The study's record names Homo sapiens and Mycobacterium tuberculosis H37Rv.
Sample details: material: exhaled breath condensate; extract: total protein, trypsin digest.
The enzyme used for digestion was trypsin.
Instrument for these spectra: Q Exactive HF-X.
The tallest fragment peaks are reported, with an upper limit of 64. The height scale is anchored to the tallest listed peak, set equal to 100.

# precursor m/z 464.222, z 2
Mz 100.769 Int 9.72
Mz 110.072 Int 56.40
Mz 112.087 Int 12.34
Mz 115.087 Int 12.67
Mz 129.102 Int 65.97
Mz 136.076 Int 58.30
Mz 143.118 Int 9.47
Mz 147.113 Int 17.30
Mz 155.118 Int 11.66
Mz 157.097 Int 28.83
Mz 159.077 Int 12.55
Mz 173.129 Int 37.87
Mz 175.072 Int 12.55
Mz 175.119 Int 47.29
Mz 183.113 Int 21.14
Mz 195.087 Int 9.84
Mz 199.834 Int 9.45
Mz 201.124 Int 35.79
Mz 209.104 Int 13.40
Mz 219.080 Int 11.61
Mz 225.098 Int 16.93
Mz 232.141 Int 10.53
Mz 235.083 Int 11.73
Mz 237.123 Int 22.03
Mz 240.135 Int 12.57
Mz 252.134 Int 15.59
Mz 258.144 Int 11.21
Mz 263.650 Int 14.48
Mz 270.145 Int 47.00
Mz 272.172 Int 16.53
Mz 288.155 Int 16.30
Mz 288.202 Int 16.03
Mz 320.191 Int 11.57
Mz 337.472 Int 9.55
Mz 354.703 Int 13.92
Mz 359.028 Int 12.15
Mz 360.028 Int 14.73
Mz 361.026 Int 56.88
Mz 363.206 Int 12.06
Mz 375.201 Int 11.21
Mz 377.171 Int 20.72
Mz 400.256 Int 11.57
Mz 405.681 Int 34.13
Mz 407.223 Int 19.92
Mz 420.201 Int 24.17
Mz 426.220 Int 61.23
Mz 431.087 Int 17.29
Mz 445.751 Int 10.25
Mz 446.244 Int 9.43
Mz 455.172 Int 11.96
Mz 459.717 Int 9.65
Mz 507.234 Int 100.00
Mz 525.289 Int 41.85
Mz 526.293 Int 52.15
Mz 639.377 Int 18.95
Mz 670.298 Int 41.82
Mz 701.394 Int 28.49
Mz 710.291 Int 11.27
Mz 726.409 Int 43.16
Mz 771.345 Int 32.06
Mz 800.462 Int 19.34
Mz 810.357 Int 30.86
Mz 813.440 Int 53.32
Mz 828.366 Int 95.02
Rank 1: VGTYSGGMR, 99%
Mods: none
Elemental formula: C38H62N12O13S
Calculated monoisotopic mass: 926.4280 Da
Explained intensity: 37%
Backbone bonds with an ion: 6 of 8
From protein: Doxorubicin resistance ATP-binding protein DrrA (drrA, P9WQL9)
Protein positions: 138-146
Protein's organism: Mycobacterium tuberculosis
Observed mass: 926.429 Da
Residues the ladder does not order: G6-M8
Peak annotations: 112.087 is imm. R-NH3, 129.102 is a2, 136.076 is imm. Y, 157.097 is b2, 175.119 is y1, 240.135 is b3-H2O, 258.144 is b3, 377.171 is y7-H2O++, 405.681 is y8-H2O++, 420.201 is y4, 507.234 is y5, 670.298 is y6, 771.345 is y7, 810.357 is y8-H2O, 828.366 is y8